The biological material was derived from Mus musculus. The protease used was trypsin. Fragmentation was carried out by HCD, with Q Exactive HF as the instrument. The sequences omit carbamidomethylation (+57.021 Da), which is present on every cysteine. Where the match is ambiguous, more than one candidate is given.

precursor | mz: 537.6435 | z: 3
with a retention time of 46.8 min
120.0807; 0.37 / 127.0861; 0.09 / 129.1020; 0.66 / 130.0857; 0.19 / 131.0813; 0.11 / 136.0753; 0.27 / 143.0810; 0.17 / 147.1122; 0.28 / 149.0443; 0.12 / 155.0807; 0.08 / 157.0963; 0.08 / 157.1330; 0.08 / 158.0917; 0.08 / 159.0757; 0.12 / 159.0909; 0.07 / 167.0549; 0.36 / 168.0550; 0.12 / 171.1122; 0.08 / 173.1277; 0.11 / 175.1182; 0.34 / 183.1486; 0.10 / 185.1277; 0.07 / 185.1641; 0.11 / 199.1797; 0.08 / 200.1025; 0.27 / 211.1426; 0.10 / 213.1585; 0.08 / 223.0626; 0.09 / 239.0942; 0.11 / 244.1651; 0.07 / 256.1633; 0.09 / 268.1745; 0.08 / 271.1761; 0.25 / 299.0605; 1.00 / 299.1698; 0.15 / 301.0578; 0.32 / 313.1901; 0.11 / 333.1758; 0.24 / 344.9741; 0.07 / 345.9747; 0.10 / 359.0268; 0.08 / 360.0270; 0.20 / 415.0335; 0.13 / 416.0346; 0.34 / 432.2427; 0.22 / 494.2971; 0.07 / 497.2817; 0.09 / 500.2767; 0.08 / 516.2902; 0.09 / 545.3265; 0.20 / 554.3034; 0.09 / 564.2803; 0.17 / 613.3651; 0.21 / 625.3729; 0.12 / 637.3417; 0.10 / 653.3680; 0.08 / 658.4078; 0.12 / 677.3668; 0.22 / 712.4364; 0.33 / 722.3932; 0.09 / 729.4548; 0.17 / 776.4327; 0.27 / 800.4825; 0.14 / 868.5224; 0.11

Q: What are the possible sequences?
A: {"KRPN[+0.9840]GVSAAALLVGEK": 0.98}

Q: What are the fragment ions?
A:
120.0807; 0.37 [?] / 127.0861; 0.09 [?] / 129.1020; 0.66 [y1-18] / 130.0857; 0.19 [y1-17] / 131.0813; 0.11 [?] / 136.0753; 0.27 [?] / 143.0810; 0.17 [?] / 147.1122; 0.28 [y1] / 149.0443; 0.12 [?] / 155.0807; 0.08 [?] / 157.0963; 0.08 [?] / 157.1330; 0.08 [?] / 158.0917; 0.08 [?] / 159.0757; 0.12 [?] / 159.0909; 0.07 [?] / 167.0549; 0.36 [?] / 168.0550; 0.12 [?] / 171.1122; 0.08 [?] / 173.1277; 0.11 [?] / 175.1182; 0.34 [?] / 183.1486; 0.10 [?] / 185.1277; 0.07 [?] / 185.1641; 0.11 [?] / 199.1797; 0.08 [?] / 200.1025; 0.27 [?] / 211.1426; 0.10 [?] / 213.1585; 0.08 [?] / 223.0626; 0.09 [?] / 239.0942; 0.11 [?] / 244.1651; 0.07 [?] / 256.1633; 0.09 [internal AAL] / 268.1745; 0.08 [b2-17] / 271.1761; 0.25 [?] / 299.0605; 1.00 [?] / 299.1698; 0.15 [?] / 301.0578; 0.32 [?] / 313.1901; 0.11 [?] / 333.1758; 0.24 [y3] / 344.9741; 0.07 [?] / 345.9747; 0.10 [?] / 359.0268; 0.08 [?] / 360.0270; 0.20 [?] / 415.0335; 0.13 [?] / 416.0346; 0.34 [?] / 432.2427; 0.22 [y4] / 494.2971; 0.07 [?] / 497.2817; 0.09 [b4] / 500.2767; 0.08 [?] / 516.2902; 0.09 [?] / 545.3265; 0.20 [y5] / 554.3034; 0.09 [b5] / 564.2803; 0.17 [?] / 613.3651; 0.21 [?] / 625.3729; 0.12 [a6] / 637.3417; 0.10 [?] / 653.3680; 0.08 [b6] / 658.4078; 0.12 [y6] / 677.3668; 0.22 [?] / 712.4364; 0.33 [?] / 722.3932; 0.09 [b7-18] / 729.4548; 0.17 [y7] / 776.4327; 0.27 [?] / 800.4825; 0.14 [y8] / 868.5224; 0.11 [?]